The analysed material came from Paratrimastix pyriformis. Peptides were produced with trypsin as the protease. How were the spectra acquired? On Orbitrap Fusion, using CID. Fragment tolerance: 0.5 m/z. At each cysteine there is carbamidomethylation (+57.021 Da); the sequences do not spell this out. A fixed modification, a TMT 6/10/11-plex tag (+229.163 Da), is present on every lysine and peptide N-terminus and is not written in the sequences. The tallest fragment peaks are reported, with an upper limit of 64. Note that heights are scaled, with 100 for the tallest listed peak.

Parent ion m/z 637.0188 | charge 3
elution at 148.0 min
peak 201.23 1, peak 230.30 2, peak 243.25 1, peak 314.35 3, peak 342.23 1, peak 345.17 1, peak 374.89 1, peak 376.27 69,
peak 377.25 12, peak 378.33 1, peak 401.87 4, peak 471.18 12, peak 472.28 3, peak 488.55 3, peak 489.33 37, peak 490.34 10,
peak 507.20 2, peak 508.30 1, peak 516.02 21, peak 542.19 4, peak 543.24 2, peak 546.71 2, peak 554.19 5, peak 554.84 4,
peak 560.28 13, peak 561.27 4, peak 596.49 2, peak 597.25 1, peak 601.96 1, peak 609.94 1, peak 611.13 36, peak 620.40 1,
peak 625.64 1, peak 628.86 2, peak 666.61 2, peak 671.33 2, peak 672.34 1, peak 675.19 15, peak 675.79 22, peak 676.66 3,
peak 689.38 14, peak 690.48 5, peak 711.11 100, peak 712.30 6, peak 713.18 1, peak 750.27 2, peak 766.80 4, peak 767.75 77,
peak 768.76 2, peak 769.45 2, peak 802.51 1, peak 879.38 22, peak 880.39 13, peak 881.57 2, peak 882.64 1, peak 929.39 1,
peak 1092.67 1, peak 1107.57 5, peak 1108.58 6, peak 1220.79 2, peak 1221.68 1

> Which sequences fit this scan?
YDELEPMIEALK, probability 99%

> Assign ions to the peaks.
376.27 y1, 489.33 y2, 560.28 y3, 689.38 y4, 401.87 y5^2, 516.02 y7^2, 879.38 b5, 1107.57 b7, 554.19 b7^2, 611.13 b8^2, 675.79 b9^2, 711.11 b10^2, 767.75 b11^2, 471.18 y2-H2O, 671.33 y4-H2O, 377.25 y1 iso1, 490.34 y2 iso1, 561.27 y3 iso1, 672.34 y4-H2O iso1, 690.48 y4 iso1, 880.39 b5 iso1

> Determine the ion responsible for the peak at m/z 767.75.
The m/z 767.75 peak is b11^2, meaning the first 11 residues (YDELEPMIEAL), charge 2+.